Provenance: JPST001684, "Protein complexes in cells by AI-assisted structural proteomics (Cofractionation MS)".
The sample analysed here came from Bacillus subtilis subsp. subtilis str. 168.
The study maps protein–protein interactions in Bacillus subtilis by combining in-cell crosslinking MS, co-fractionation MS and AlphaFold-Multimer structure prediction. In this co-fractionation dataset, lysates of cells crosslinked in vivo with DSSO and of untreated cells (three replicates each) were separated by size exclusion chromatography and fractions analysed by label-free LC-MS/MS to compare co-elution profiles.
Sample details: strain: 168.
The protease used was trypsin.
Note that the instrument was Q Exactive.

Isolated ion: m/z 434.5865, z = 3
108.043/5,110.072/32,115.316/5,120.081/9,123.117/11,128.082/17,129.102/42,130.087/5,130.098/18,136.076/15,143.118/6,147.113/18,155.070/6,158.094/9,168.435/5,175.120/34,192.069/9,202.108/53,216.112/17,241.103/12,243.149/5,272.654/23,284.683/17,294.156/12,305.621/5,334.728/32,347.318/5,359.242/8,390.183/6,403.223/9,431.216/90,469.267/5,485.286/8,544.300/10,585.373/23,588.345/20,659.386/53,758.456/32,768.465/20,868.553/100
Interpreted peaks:
175.120: y1
588.345: y6
659.386: y7
758.456: y8
294.156: b3
431.216: b4
216.112: b4++
544.300: b5
272.654: b5++
158.094: y1-NH3
403.223: a4
110.072: Imm-H
Call: HGVHIVAGSVAVR (high, 99%)
Modified residues: none
Formula: C57H96N20O15
Monoisotopic mass: 1300.7364 Da
Error: +1.0 ppm
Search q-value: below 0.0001
Source protein: 2-oxoglutaramate amidase (mtnU, O31664)
Residues: 75-87
Species: Bacillus subtilis
Order not shown by the fragments: H1-V3, G8-V12